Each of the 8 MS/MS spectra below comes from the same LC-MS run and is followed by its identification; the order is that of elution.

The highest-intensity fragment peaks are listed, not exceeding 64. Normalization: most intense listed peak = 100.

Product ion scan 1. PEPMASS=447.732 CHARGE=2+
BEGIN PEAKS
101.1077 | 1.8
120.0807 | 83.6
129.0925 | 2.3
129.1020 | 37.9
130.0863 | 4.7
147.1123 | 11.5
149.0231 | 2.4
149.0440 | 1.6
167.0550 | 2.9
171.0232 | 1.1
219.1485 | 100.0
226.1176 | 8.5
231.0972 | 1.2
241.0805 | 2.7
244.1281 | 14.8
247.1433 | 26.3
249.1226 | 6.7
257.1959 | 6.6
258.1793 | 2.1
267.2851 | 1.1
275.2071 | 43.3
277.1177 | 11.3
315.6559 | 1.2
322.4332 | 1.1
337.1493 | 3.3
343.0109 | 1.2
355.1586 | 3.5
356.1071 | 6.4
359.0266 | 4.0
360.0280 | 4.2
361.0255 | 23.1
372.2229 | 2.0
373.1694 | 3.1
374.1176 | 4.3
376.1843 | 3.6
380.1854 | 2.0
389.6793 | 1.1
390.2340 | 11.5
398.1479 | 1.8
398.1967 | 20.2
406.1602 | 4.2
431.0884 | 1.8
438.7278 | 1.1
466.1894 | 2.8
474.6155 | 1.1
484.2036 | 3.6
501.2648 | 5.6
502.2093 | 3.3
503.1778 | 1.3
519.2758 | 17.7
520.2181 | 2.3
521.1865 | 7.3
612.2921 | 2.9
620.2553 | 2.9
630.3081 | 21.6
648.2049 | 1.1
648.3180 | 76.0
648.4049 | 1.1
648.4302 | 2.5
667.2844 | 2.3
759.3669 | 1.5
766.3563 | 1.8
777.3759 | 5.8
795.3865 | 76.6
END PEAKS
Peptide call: VFEEDKK (99%)
Assigned peaks:
imm. K	101.1077
imm. F	120.0807
y1-H2O+	129.1020
y1-NH3+	130.0863
y1+	147.1123
a2+	219.1485
DK internal	244.1281
b2+	247.1433
FE-CO internal	249.1226
y2-H2O+	257.1959
y2-NH3+	258.1793
y2+	275.2071
FE internal	277.1177
y5-H2O++	315.6559
EDK-H2O internal	355.1586
EED-H2O internal	356.1071
y3-H2O+	372.2229
EDK internal	373.1694
EED internal	374.1176
b3+	376.1843
y6-NH3++	389.6793
y3+	390.2340
y6++	398.1967
FEE internal	406.1602
parent-H2O++	438.7278
y4-H2O+	501.2648
EEDK internal	502.2093
y4+	519.2758
FEED internal	521.1865
b5+	620.2553
y5-H2O+	630.3081
y5+	648.3180
y6-H2O+	777.3759
y6+	795.3865

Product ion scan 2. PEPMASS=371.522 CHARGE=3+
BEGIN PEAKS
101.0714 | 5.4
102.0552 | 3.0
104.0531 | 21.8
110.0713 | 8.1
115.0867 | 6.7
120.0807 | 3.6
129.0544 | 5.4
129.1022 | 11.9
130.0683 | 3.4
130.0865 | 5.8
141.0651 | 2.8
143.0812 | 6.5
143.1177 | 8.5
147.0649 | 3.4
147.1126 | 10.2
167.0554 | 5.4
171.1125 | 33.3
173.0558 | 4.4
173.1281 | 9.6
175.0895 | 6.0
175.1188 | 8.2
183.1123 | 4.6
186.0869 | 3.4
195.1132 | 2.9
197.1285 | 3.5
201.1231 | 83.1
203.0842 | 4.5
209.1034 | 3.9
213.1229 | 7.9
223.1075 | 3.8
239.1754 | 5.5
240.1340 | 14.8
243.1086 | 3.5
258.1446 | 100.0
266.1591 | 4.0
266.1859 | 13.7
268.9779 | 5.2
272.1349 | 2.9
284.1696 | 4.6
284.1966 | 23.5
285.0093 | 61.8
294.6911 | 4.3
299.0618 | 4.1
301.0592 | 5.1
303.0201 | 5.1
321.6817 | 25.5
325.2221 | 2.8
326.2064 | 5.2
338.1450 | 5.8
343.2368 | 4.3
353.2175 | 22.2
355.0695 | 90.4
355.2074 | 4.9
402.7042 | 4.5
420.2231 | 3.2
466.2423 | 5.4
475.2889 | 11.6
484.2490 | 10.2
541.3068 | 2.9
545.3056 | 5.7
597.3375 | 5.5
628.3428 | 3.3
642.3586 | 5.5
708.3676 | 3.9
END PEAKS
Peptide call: MAANQLEAHK (90%)
Assigned peaks:
imm. Q	101.0714
imm. E	102.0552
imm. M	104.0531
imm. H	110.0713
y1-H2O+	129.1022
y1-NH3+	130.0865
y1+	147.1126
a2+	175.0895
b2+	203.0842
y2-H2O+	266.1591
y2+	284.1696
y3+	355.2074
y7++	420.2231
y4-H2O+	466.2423
y4+	484.2490
y5+	597.3375
y6-NH3+	708.3676

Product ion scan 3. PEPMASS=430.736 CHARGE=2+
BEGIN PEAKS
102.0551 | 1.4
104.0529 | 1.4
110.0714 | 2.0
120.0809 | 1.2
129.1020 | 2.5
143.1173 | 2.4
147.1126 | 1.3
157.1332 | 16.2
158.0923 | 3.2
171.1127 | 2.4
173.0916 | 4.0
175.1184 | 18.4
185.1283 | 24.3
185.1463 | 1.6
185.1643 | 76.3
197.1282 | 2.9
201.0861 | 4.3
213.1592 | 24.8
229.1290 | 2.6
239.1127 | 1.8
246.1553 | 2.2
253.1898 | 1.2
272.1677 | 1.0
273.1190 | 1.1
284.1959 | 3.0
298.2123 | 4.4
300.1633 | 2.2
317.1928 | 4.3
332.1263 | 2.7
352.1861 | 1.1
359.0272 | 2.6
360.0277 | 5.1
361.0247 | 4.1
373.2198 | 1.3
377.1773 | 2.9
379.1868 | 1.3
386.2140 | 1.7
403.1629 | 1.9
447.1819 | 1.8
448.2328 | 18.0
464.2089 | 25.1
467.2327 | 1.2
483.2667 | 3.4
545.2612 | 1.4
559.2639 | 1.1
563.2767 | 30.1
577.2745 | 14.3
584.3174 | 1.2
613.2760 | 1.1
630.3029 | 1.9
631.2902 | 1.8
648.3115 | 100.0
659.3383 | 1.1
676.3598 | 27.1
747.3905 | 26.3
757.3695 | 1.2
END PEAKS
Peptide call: LVAEMAAR (99%)
Assigned peaks:
imm. E	102.0551
imm. M	104.0529
VA-CO internal	143.1173
y1-NH3+	158.0923
VA internal	171.1127
AE-CO internal	173.0916
y1+	175.1184
a2+	185.1643
AE internal	201.0861
b2+	213.1592
y2-NH3+	229.1290
y2+	246.1553
b3+	284.1959
y3-NH3+	300.1633
y3+	317.1928
AEM internal	332.1263
AEMA internal	403.1629
y4+	448.2328
y5-H2O+	559.2639
y5+	577.2745
y6-H2O+	630.3029
y6-NH3+	631.2902
y6+	648.3115
Probably co-isolated: IAIVSSDR (2+), giving b2+ 185.1283, b3+ 298.2123, y3+ 377.1773, y4+ 464.2089, y5+ 563.2767, y6+ 676.3598

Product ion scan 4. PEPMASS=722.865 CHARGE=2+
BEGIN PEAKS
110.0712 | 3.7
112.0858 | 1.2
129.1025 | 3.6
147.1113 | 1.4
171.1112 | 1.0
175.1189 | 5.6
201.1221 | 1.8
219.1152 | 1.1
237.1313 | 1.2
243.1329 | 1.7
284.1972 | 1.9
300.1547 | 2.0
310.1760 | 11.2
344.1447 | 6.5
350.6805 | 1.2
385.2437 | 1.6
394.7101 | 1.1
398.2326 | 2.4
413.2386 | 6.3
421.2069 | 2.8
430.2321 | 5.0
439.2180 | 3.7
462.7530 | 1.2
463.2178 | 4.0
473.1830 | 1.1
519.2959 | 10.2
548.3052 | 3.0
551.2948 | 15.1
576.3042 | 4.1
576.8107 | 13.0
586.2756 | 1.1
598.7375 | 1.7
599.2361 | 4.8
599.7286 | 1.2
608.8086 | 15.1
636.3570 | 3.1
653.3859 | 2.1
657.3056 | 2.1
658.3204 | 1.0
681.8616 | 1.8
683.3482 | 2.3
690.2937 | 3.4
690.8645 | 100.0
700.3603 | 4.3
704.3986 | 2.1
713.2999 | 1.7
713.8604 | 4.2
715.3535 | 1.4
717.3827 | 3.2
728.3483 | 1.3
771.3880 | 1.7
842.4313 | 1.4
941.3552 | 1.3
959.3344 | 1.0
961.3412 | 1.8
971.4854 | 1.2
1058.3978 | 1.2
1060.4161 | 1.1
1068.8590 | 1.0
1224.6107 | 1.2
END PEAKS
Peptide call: LDDLEAAPAAM(ox)RR (99%)
Assigned peaks:
imm. R-NH3	112.0858
y1+	175.1189
a2+	201.1221
b3+	344.1447
y6-NH3++	350.6805
y7++	394.7101
y8-CH4SO++	398.2326
y8++	430.2321
b4-H2O+	439.2180
y10-CH4SO++	519.2959
y10++	551.2948
y11-CH4SO++	576.8107
b5+	586.2756
y11++	608.8086
y6-CH4SO+	653.3859
b6+	657.3056
parent-CH4SO++	690.8645
y6-NH3+	700.3603
parent-H2O++	713.8604
y6+	717.3827
b7+	728.3483
y7-NH3+	771.3880
y8-NH3+	842.4313

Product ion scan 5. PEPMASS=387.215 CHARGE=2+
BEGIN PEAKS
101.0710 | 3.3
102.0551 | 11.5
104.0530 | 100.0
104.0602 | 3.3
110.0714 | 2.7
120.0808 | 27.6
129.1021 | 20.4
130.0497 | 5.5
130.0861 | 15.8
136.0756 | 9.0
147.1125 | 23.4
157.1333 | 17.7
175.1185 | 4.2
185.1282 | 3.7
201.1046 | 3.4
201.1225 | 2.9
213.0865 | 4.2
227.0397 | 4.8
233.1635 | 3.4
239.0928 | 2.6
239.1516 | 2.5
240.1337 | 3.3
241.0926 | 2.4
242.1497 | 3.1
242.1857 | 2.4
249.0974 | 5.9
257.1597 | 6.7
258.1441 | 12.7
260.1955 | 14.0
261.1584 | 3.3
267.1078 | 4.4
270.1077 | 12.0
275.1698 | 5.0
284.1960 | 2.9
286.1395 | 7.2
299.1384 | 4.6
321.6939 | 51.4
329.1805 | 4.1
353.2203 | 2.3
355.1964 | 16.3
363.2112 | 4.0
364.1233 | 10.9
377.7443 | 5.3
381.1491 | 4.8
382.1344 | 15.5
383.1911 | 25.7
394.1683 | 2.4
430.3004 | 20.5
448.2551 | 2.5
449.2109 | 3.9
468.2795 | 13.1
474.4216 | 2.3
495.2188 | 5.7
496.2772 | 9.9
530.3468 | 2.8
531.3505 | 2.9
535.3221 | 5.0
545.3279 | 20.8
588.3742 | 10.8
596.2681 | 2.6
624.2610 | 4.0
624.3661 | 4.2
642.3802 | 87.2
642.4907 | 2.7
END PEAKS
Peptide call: MPDGLLK (99%)
Assigned peaks:
imm. M	104.0530
y1-H2O+	129.1021
y1-NH3+	130.0861
y1+	147.1125
a2+	201.1046
PD internal	213.0865
y2-H2O+	242.1857
y2+	260.1955
PDG internal	270.1077
GLL internal	284.1960
DGL internal	286.1395
y6++	321.6939
PDGL internal	383.1911
y4+	430.3004
PDGLL internal	496.2772
y5+	545.3279
y6-H2O+	624.3661
y6+	642.3802

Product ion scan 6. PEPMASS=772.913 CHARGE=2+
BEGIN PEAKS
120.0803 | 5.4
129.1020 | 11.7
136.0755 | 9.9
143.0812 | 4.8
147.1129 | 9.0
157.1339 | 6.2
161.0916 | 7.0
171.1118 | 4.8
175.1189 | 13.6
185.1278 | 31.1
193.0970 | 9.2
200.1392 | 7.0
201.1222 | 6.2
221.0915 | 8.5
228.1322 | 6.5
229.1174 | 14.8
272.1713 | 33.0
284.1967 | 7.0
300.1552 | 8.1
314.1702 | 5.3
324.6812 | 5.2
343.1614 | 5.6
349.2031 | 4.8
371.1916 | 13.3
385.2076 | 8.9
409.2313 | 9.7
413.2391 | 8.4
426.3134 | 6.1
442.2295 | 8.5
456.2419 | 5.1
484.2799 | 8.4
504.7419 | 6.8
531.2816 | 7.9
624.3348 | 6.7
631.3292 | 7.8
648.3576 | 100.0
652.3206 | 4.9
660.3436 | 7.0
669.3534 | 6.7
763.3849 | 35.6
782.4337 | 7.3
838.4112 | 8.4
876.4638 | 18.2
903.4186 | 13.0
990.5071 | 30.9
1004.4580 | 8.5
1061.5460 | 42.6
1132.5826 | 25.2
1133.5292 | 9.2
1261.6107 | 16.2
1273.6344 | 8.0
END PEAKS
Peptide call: LAVEAANIDPAAHPR (99%)
Assigned peaks:
AA internal	143.0812
a2+	157.1339
AV internal	171.1118
y1+	175.1189
b2+	185.1278
NI-CO internal	200.1392
VE-CO internal	201.1222
NI internal	228.1322
VE internal	229.1174
y2+	272.1713
b3+	284.1967
AVE internal	300.1552
NID internal	343.1614
AVEA internal	371.1916
y3+	409.2313
b4+	413.2391
b5+	484.2799
y10++	531.2816
y6+	648.3576
b7-NH3+	652.3206
b7+	669.3534
y7+	763.3849
b8+	782.4337
y8+	876.4638
y9+	990.5071
y10+	1061.5460
y11+	1132.5826
y12+	1261.6107
b13+	1273.6344

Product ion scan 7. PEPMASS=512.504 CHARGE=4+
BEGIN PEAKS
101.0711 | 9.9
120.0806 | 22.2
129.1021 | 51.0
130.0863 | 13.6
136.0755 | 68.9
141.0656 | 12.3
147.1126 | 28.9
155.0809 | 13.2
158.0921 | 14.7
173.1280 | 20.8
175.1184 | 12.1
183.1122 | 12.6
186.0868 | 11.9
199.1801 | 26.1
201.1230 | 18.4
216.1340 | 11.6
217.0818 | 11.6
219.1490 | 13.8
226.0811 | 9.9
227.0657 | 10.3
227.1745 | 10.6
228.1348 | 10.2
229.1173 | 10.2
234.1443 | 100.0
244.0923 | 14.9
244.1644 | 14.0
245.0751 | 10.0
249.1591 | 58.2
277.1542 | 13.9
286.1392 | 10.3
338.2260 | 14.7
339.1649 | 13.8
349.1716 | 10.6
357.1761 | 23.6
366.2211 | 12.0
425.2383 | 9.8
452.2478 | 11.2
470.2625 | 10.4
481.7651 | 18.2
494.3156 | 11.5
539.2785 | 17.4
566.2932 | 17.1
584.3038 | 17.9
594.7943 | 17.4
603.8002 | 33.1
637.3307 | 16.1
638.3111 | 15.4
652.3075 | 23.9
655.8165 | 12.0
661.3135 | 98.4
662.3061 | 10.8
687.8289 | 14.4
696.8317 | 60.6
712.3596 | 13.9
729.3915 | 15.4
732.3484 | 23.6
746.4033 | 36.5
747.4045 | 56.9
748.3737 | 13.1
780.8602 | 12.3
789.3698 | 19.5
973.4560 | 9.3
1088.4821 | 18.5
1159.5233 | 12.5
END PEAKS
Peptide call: QDLINAADEDSKRLEDSK (99%)
Assigned peaks:
a1+	101.0711
y1-H2O+	129.1021
y1-NH3+	130.0863
y1+	147.1126
NA-CO internal	158.0921
NA internal	186.0868
LI-CO internal	199.1801
DL-CO internal	201.1230
y2-H2O+	216.1340
DE-CO internal	217.0818
b2-H2O+	226.0811
b2-NH3+	227.0657
LI internal	227.1745
IN internal	228.1348
DL internal	229.1173
y2+	234.1443
b2+	244.0923
DE internal	245.0751
b3-H2O+	339.1649
y3+	349.1716
b3+	357.1761
b4-H2O+	452.2478
b4+	470.2625
y8++	481.7651
y9++	539.2785
b5-H2O+	566.2932
b5+	584.3038
y10-H2O++	594.7943
y10++	603.8002
b6-H2O+	637.3307
b6-NH3+	638.3111
y11-H2O++	652.3075
y11++	661.3135
y12-H2O++	687.8289
y12++	696.8317
y6-H2O+	729.3915
y13++	732.3484
y6+	747.4045
y14-NH3++	780.8602
y14++	789.3698

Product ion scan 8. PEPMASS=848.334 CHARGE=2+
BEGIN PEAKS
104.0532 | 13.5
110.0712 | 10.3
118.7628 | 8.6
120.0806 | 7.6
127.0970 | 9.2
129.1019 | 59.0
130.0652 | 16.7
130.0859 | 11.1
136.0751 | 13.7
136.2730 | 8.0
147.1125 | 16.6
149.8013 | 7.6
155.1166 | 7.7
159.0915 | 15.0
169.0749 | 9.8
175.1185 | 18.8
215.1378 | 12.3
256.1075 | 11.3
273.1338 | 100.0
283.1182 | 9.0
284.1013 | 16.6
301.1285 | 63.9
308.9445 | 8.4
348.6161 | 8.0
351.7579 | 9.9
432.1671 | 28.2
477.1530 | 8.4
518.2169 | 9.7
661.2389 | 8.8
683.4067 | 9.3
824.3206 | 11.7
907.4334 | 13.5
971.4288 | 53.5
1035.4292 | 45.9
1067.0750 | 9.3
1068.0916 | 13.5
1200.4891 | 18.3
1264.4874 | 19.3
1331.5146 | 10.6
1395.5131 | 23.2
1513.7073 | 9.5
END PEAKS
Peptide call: NWMNDPNGM(ox)M(ox)YYK (90%)
Assigned peaks:
imm. M	104.0532
y1-H2O+	129.1019
y1-NH3+	130.0859
imm. Y	136.0751
y1+	147.1125
imm. W	159.0915
a2+	273.1338
b2-H2O+	283.1182
b2-NH3+	284.1013
b2+	301.1285
b3+	432.1671
y8++	518.2169
b5+	661.2389
y6+	824.3206
y8-CH4SO+	971.4288
y8+	1035.4292
y10-CH4SO+	1200.4891
y10+	1264.4874
y11+	1395.5131

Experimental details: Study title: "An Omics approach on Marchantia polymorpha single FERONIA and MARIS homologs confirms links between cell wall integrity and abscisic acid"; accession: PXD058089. Sample from Marchantia polymorpha. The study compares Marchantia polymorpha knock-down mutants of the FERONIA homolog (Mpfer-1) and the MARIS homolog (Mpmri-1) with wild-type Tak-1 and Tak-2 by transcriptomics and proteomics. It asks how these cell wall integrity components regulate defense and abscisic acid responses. Sample conditions: run type: fraction series; material: thallus with rhizoids; pooled conditions: Tak-1, Tak-2, Mpfer-1, Mpmri-1; extract: strong cation exchange fractionation; fraction: SCX fraction 7. Protein digestion was performed with trypsin. Mass spectrometer Q Exactive Plus, fragmentation HCD.